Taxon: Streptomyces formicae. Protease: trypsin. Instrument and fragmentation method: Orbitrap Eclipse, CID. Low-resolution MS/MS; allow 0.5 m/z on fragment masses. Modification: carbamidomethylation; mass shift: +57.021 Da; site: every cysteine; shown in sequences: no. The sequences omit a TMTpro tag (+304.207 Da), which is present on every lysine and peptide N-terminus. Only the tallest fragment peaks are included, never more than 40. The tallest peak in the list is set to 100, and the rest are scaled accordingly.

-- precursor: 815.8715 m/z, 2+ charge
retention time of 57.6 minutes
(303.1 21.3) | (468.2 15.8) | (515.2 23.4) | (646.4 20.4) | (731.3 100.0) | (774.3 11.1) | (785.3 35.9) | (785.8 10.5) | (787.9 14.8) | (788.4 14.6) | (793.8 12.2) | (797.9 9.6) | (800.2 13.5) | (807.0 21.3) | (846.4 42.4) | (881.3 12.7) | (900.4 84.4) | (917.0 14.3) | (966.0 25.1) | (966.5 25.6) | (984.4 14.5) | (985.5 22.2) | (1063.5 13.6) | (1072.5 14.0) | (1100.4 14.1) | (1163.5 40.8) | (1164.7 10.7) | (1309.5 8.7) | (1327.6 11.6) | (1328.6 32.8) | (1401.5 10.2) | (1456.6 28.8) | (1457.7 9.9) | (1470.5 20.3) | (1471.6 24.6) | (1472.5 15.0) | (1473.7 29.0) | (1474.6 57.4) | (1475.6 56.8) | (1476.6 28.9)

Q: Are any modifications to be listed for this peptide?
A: No modification to report.

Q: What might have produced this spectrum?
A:
1. YAMDDYTYER [99%]

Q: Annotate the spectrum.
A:
- b1, 468.2
- y5, 731.3
- b4, 785.3
- p-H2O++, 807.0
- y6, 846.4
- b5, 900.4
- b6, 1063.5
- y9, 1163.5
- y9 M+1, 1164.7
- b8-H2O, 1309.5
- b8, 1327.6
- b9, 1456.6
- b9 M+1, 1457.7

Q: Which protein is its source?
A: Aldehyde dehydrogenase family protein (KY5_5834, A0A291QGX0), residues 463 to 472 (shared; other genes: 1).

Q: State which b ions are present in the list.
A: b1, b4, b5, b6, b8 and b9.

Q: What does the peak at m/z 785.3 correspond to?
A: The peak at m/z 785.3 is b4: the first 4 residues (YAMD), charge 1+.